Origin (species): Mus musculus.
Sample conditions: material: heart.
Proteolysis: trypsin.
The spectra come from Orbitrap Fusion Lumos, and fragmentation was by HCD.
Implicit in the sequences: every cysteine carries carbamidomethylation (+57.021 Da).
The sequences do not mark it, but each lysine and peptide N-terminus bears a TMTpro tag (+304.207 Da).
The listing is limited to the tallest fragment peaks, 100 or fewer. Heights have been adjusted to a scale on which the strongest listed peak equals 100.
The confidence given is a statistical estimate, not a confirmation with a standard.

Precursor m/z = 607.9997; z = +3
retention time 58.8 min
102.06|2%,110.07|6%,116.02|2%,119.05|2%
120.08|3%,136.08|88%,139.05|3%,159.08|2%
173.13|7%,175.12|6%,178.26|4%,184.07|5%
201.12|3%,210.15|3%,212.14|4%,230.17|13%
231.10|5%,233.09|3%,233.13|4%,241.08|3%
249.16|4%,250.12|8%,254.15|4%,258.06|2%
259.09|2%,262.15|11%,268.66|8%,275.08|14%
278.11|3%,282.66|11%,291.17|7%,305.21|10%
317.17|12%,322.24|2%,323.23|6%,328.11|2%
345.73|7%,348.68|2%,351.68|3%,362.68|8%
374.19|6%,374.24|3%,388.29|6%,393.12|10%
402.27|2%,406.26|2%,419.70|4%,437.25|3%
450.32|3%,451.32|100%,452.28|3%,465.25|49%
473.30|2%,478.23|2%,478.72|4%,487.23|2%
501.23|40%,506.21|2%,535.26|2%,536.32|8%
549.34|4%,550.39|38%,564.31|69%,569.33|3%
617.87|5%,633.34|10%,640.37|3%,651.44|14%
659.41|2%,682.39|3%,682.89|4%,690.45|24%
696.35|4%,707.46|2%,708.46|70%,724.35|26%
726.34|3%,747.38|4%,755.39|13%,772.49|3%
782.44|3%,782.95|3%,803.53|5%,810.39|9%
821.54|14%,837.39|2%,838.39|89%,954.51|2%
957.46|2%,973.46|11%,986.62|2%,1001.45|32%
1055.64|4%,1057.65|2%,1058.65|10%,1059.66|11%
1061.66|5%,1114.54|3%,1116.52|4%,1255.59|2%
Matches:
1) CVCNYLGTVK (99%)
PTMs: only the fixed ones | Molecular formula: C67[13C]14H134N16[15N]4O22S2 | Calculated mass: 1820.9774 Da | Error: -0.1 ppm | Bonds covered: 9 of 9 | From protein: Laminin subunit beta-1 (Lamb1, P02469) | Residues: 1028-1037 | Taxon: Mus musculus | Measured neutral mass: 1820.977 Da | Order taken from the database: none
Identified fragments: y1 451.32, y2 550.39, y3 651.44, y4 708.46, y5 821.54, b1 465.25, b2 564.31, b3 724.35, b4 838.39, b5 1001.45, b6 1114.54, y4-H2O 690.45, y4-H2O++ 345.73, y5-H2O 803.53, y5-H2O++ 402.27, a1 437.25, a2 536.32, a3 696.35, a4 810.39, a5 973.46, internal GT 159.08, internal TV-CO 173.13, internal TV 201.12, internal NY-CO 250.12, internal CN 275.08, internal NY 278.11, Imm-Y 136.08, cleaved tag 305.21